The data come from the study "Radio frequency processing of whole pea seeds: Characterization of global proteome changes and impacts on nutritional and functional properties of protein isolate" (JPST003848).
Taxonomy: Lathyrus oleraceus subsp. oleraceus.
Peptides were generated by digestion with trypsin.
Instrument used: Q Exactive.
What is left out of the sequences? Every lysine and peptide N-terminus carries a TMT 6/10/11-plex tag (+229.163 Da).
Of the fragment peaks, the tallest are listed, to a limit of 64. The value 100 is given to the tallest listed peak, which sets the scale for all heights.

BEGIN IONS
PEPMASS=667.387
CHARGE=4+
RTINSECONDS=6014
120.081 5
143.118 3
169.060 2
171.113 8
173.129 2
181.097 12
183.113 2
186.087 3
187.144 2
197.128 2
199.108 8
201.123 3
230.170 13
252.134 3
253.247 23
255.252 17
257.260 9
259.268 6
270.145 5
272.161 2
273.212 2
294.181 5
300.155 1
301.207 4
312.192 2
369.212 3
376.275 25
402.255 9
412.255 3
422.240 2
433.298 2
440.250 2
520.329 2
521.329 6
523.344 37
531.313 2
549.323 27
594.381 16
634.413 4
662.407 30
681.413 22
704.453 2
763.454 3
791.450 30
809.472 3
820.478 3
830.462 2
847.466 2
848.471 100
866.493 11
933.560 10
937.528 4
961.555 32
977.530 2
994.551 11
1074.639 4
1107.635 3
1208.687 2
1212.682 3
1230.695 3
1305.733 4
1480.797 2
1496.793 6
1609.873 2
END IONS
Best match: ATFLEGIISSLPTLGAGQSAFK (99%)
Chemical formula: C117[13C]8H202N26[15N]2O35; Matched intensity: 84%; Backbone bonds with an ion: 19 of 21; Measured neutral mass: 2665.519 Da; Order taken from the database: S9-L11
Fragment matches: b6 848.471, y2 523.344, b7 961.555, b5 791.450, b4 662.407, b3 549.323, y1 376.275, y4 681.413, y3 594.381, tag ion 230.170, internal PT-18 181.097, y8 994.551, y6 866.493, a7 933.560, b2 402.255, internal PT 199.108, internal GI 171.113, a3 521.329, internal LPT-18 294.181, F immonium 120.081, b1 301.207, a4 634.413, y11 1305.733, y7 937.528, b8 1074.639, internal GQ 186.087, b10-18 1230.695, y5 809.472, a5 763.454, y9 1107.635, internal GI-28 143.118, internal PTLG 369.212, a6 820.478, internal IS 201.123, b3-18 531.313, b6-18 830.462, internal LPT 312.192, internal PTLGA 440.250, internal TLG 272.161, internal IS-28 173.129, internal IS-18 183.113, y8-17 977.530, a1 273.212, y10 1208.687, internal LEG 300.155